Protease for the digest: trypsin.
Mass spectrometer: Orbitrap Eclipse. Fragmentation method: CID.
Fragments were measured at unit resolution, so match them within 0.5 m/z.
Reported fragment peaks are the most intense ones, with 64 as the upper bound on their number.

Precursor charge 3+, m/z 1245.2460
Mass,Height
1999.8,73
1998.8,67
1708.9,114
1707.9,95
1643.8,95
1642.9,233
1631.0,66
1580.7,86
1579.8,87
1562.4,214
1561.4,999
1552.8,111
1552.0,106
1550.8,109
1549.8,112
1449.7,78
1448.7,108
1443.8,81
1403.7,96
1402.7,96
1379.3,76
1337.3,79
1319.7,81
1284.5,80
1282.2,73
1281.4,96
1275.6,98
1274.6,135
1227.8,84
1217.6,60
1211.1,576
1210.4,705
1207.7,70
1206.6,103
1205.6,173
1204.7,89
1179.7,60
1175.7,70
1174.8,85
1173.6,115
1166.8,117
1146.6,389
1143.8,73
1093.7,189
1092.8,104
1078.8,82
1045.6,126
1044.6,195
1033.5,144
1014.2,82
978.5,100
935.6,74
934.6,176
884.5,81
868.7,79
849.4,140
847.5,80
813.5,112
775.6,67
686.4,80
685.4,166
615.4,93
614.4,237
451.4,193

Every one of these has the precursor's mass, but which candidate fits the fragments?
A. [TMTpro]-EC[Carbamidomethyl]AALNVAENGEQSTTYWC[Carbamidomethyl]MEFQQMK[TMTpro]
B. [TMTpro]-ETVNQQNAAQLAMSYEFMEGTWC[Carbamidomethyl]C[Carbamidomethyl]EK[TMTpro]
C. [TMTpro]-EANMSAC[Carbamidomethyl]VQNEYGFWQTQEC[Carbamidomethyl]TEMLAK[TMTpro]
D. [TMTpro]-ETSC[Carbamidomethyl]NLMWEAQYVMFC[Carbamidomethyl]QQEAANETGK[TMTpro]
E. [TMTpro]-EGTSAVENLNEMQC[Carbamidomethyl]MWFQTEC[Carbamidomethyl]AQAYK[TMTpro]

The peptide is [TMTpro]-EGTSAVENLNEMQC[Carbamidomethyl]MWFQTEC[Carbamidomethyl]AQAYK[TMTpro] (E).

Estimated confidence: 0.99
Fragment matches: y1 +K[TMTpro] 451.4, y2 +Y 614.4, y3 +A 685.4, y4 +Q 813.5, y5 +A 884.5, y6 +C[Carbamidomethyl] 1044.6, y7 +E 1173.6, y8 +T 1274.6, y9 +Q 1402.7, y10 +F 1549.8, y10 2+ 775.6, y11 2+ +W 868.7, y13 2+ +C[Carbamidomethyl]M 1014.2, y15 2+ +MQ 1143.8, b6 849.4, b7 +E 978.5, b9 +NL 1205.6, b10 +N 1319.7, b11 +E 1448.7, b12 +M 1579.8, b13 +Q 1707.9, b14 2+ +C[Carbamidomethyl] 934.6, b15 +M 1998.8, b17 2+ +WF 1166.8, b19 2+ +QT 1281.4, y2 13C 615.4, y3 13C 686.4, y6 13C 1045.6, y7 13C 1174.8, b9 13C 1206.6, y8 13C 1275.6, y9 13C 1403.7, b11 13C 1449.7, y10 13C 1550.8, b12 13C 1580.7, b13 13C 1708.9, b15 13C 1999.8